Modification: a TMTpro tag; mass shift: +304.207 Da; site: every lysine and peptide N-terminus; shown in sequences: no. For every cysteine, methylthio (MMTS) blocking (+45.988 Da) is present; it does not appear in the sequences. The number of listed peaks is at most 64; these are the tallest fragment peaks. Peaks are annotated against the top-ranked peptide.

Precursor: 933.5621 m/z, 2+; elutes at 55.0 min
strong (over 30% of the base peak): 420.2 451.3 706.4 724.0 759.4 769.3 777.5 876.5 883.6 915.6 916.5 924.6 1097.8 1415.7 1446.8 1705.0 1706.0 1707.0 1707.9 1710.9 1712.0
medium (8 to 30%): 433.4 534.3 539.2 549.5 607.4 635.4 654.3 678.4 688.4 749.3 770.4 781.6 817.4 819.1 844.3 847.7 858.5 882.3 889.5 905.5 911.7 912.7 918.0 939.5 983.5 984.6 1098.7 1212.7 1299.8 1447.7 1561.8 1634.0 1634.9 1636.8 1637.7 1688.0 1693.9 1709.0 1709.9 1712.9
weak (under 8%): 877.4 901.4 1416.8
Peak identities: 451.3 y1 +K, 883.6 y2 +K, 984.6 y3 +T, 1097.8 y4 +I, 549.5 y4^2+, 1212.7 y5 +D, 1299.8 y6 +S, 1446.8 y7 +F, 724.0 y7^2+, 420.2 b1 +D, 654.3 b3 +FS, 769.3 b4 +D, 882.3 b5 +I, 983.5 b6 +T, 1415.7 b7 +K, 433.4 y1-18, 539.2 a2, 924.6 p-18^2+, 770.4 b4 M+1, 1098.7 y4 M+1, 1416.8 b7 M+1, 1447.7 y7 M+1
Top hit: DFSDITKK 0.99
Modifications: only the fixed ones
Formula: C66[13C]21H143N13[15N]6O24
Precursor mass error: +0.9 ppm
Explained intensity: 37%
Bonds covered: 7 of 7
Taxon: Homo sapiens
Order not shown by the fragments: none

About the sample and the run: Species sampled: Homo sapiens. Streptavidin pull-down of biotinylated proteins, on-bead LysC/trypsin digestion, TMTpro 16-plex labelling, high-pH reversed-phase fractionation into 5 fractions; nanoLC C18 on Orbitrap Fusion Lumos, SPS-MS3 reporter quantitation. Conditions of this sample: strain: neuroblastoma cell line expressing inducible ALK-BirA*; material: cells; extract: streptavidin pull-down of biotinylated proteins. The enzyme used for digestion was trypsin. Mass spectrometer: Orbitrap Fusion Lumos. Fragmentation method: CID. Fragments were measured at unit resolution, so match them within 0.5 m/z.